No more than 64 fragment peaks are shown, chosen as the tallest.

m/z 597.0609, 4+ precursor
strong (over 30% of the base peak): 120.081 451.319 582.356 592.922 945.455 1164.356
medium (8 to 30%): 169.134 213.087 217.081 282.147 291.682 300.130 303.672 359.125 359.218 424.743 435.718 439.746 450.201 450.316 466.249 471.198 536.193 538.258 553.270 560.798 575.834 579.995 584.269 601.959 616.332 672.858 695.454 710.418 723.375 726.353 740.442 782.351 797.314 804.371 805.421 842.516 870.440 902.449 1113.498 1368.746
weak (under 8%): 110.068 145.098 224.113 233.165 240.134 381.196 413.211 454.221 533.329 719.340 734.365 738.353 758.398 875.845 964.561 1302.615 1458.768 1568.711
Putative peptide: NGQLAASVETAGDSELFLMK[TMTpro]
Probability correct: 90%
Next best: -
Error: -3.1 ppm; Matched intensity: 34%; Bonds covered: 7 of 19; Neutral mass: 2384.214 Da; Order not shown by the fragments: N1-Q3, A5-E9, T10-L16
Fragment annotation:
120.081  immonium F
291.682  y(2)(2+)
300.130  b(3)
413.211  b(4)
451.319  y(1)
466.249  b(5)-18
538.258  b(6)-17
582.356  y(2)
695.454  y(3)
723.375  b(8)-18
758.398  y(11)(2+)
842.516  y(4)
870.440  b(9)

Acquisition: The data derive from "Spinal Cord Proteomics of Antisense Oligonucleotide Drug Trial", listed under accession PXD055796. Organism: Homo sapiens. Recorded for this sample: run type: fraction series; material: spinal cord tissue; extract: high-pH reversed-phase peptide fraction; fraction: 57. Proteolysis was carried out with trypsin. Peptides were fragmented with HCD and the spectra were recorded on Orbitrap Astral.